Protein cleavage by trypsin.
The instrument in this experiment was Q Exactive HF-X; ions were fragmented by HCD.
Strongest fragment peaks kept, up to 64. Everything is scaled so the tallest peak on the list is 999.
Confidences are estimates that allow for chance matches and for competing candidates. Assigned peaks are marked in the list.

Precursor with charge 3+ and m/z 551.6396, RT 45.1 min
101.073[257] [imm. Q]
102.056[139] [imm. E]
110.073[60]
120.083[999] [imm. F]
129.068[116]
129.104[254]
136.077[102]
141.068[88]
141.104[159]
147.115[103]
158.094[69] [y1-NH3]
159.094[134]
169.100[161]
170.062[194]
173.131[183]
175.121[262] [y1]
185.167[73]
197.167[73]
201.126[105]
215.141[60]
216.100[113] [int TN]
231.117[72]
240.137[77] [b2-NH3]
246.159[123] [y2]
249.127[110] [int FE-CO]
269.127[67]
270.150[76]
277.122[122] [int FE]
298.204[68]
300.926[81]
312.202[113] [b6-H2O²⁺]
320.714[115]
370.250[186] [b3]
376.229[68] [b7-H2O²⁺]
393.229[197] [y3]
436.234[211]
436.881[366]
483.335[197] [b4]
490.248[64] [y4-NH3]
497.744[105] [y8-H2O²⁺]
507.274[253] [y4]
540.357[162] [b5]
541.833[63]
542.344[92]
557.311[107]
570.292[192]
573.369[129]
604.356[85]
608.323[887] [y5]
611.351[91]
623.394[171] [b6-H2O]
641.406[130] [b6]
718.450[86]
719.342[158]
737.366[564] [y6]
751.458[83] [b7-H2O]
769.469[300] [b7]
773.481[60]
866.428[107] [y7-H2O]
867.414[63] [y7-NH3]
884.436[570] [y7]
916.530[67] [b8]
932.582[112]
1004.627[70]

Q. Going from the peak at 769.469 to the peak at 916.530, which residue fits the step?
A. Subtraction gives 147.061, which matches the residue mass of phenylalanine (F) (147.068).

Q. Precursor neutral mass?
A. First m/z − 1.00728, then × 3: 1651.897 Da.

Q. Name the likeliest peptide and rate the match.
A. KQIIGTQFETNFAR
Confidence: 99%

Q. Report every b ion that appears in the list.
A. b3, b4, b5, b6, b7 and b8.